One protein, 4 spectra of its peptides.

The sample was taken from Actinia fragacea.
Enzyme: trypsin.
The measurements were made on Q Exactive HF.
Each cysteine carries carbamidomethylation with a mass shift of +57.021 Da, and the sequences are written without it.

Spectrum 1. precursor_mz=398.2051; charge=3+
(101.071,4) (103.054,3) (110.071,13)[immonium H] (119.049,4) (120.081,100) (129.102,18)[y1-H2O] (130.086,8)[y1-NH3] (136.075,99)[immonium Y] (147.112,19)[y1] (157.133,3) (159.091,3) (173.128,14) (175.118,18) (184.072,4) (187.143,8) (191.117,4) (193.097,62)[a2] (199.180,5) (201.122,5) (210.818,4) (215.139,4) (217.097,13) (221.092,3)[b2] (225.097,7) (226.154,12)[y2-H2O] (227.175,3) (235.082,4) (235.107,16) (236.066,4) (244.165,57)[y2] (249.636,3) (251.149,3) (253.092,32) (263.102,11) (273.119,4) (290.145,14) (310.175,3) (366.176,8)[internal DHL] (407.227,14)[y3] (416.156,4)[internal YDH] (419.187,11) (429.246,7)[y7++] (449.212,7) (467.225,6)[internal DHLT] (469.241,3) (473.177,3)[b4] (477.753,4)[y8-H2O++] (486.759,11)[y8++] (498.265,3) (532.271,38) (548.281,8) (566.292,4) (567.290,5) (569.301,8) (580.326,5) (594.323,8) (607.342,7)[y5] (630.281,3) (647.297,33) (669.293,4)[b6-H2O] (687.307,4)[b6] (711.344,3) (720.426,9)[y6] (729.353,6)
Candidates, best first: {"GYDHLTVYPK": "confident, 99%"}

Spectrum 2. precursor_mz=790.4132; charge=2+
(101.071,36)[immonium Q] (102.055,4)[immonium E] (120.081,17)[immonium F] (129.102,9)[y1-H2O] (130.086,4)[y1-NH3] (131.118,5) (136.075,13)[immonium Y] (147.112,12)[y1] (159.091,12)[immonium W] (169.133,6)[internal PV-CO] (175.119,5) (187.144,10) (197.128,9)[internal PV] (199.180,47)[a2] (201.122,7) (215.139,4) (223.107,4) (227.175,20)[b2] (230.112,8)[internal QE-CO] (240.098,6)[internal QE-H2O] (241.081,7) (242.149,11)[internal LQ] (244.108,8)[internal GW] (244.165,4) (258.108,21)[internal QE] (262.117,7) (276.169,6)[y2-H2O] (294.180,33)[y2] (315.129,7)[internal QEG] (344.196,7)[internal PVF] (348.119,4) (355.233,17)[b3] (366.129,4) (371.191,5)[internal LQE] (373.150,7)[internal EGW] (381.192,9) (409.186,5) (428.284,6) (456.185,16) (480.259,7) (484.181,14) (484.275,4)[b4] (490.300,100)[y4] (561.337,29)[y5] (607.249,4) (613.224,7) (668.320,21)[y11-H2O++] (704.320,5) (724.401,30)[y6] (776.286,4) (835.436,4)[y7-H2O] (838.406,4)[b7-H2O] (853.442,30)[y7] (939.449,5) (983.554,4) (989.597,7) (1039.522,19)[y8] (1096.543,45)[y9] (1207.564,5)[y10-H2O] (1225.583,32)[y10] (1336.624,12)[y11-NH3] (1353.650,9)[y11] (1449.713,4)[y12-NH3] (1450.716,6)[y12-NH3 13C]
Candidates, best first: {"LLQEGWEYAPVFK": "confident, 99%"}

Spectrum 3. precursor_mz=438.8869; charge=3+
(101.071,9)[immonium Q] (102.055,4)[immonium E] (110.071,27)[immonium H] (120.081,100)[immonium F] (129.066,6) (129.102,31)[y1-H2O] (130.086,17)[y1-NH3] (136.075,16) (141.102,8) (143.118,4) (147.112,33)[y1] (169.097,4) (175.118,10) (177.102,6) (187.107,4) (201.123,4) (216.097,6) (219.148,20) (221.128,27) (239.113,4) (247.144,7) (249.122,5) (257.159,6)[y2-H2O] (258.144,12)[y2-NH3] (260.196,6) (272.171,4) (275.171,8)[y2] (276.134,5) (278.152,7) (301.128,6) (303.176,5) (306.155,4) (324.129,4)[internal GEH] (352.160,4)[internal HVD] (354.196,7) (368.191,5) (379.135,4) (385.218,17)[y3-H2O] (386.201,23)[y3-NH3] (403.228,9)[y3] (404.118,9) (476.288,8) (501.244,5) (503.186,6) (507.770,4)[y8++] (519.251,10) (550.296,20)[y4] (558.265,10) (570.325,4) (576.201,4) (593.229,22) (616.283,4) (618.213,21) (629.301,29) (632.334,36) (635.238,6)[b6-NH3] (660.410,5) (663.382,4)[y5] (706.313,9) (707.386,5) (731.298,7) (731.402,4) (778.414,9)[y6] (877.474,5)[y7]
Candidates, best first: {"NGEHVDLFQQK": "confident, 99%"}

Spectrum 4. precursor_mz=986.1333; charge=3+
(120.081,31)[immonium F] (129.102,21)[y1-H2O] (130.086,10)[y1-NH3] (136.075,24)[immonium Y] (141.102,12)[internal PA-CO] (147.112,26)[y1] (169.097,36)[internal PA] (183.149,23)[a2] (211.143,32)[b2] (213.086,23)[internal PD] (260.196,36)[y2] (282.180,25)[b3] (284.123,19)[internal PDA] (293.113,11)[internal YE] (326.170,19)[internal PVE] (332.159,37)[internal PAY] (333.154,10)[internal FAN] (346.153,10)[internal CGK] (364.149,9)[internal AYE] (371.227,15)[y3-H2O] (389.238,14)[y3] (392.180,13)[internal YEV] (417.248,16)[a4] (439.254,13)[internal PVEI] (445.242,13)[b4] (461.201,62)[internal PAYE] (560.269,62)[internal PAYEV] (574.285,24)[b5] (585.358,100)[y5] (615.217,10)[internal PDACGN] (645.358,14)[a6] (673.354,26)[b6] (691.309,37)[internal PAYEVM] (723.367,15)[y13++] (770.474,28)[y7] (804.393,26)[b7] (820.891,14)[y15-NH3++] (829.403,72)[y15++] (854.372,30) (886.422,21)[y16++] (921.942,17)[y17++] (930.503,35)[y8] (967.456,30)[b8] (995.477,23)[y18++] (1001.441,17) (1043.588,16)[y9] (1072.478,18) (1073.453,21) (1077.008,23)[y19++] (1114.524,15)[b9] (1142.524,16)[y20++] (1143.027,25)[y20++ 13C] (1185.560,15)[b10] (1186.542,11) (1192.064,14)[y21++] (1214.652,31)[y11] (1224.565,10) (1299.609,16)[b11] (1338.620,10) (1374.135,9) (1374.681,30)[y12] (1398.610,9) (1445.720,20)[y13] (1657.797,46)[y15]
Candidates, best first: {"IPAYEVMYFANPDACGNLCGKPVEIK": "fairly confident, 90%"}

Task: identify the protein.
Myoferlin-like isoform X1 (LOC116291256, A0A6P8HCV5, Actinia tenebrosa).